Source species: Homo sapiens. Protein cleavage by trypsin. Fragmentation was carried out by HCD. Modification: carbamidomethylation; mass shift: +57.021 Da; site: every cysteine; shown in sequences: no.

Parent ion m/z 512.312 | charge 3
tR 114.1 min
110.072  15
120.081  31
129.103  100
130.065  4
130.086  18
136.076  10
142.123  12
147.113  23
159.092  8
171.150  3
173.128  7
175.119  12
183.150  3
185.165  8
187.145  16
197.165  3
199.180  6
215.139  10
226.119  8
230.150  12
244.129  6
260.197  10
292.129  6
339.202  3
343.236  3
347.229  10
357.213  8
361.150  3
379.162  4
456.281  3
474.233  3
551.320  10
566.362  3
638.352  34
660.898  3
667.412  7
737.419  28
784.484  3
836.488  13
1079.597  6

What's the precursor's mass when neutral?
1533.914 Da, the result of (m/z minus 1.00728) times 3.

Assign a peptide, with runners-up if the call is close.
ITKLDKVVSGFSLK [99%]

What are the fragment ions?
y1-H2O at 129.103 | y6 at 638.352 | immonium F at 120.081 | y7 at 737.419 | y1 at 147.113 | y1-NH3 at 130.086 | a2 at 187.145 | y8 at 836.488 | internal TK at 230.150 | y3 at 347.229 | y5 at 551.320 | b2 at 215.139 | y2 at 260.197 | internal KLD at 357.213 | internal DK at 244.129 | internal SGF at 292.129 | internal SGFS at 379.162 | b3 at 343.236 | internal LDKV at 456.281 | y12++ at 660.898

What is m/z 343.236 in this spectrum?
m/z 343.236, ion b3, the first 3 residues (ITK), charge 1+.